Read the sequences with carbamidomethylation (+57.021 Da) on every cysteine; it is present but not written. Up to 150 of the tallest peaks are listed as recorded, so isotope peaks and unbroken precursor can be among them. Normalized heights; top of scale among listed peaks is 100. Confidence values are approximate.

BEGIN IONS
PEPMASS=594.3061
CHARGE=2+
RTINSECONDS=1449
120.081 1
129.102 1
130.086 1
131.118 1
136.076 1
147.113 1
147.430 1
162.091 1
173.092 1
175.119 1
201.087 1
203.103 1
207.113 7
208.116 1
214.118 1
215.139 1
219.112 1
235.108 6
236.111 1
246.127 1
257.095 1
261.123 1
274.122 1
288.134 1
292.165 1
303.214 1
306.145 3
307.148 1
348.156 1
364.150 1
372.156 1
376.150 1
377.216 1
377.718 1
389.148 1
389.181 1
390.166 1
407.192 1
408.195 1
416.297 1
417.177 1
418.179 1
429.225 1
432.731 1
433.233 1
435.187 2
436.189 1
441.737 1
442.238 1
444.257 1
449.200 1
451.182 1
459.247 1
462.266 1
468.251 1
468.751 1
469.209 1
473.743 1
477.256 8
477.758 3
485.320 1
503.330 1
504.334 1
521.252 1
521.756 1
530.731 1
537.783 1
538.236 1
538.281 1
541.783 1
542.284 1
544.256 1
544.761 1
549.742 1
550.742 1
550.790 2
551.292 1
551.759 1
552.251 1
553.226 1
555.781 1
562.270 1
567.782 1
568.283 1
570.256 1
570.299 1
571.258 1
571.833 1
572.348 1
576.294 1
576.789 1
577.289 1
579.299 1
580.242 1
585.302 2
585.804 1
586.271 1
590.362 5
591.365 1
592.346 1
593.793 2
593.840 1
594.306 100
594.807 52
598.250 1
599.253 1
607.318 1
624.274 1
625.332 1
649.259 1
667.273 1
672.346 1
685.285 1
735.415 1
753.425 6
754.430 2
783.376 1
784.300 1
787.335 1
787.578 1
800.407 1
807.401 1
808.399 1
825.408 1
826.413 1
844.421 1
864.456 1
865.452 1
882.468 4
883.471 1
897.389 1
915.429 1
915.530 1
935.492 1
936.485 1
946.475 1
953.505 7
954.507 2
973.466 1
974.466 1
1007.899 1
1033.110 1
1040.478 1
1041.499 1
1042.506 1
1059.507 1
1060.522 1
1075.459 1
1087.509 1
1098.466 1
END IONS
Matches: {"SFAEYSSLRK": "99%"}
Monoisotopic mass: 1186.5982 Da
Backbone bonds with an ion: 9 of 9
Neutral mass: 1186.598 Da
Order not fixed by the main ion series: none
Labelled peaks:
ion	m/z
y1	147.113
y2	303.214
y3	416.297
y4	503.330
y5	590.362
y6	753.425
y6^2+	377.216
y7	882.468
y7^2+	441.737
y8	953.505
y8^2+	477.256
y9^2+	550.790
b2	235.108
b3	306.145
b4	435.187
b5	598.250
b6	685.285
b9	1041.499
b9^2+	521.252
y1-18	129.102
y1-17	130.086
y4-18	485.320
y5-18	572.348
y6-18	735.415
y7-18	864.456
y7-18^2+	432.731
y8-18	935.492
y8-18^2+	468.251
y9-18^2+	541.783
b3-18	288.134
b4-18	417.177
b5-18	580.242
b6-18	667.273
a2	207.113
a4	407.192
a5	570.256
p-18^2+	585.302
p^2+	594.306
internal AE-28	173.092
internal AE	201.087
internal FA	219.112
internal FAE	348.156
internal AEY	364.150
internal SSLR	444.257
internal AEYS	451.182
F immonium	120.081
Y immonium	136.076
a2 M+1	208.116
b2 M+1	236.111
b3 M+1	307.148
y6^2+ M+1	377.718
a4 M+1	408.195
b4-18 M+1	418.179
y7-18^2+ M+1	433.233
b4 M+1	436.189
y7^2+ M+1	442.238
y8-18^2+ M+1	468.751
y8^2+ M+1	477.758
y4 M+1	504.334
b9^2+ M+1	521.756
y9-18^2+ M+1	542.284
y9^2+ M+1	551.292
a5 M+1	571.258
p-18^2+ M+1	585.804
y5 M+1	591.365
p^2+ M+1	594.807
b5 M+1	599.253
y6 M+1	754.430
y7-18 M+1	865.452
y7 M+1	883.471
y8 M+1	954.507
b9 M+1	1042.506

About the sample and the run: Fragmentation used: HCD. Origin: chemical peptide synthesis.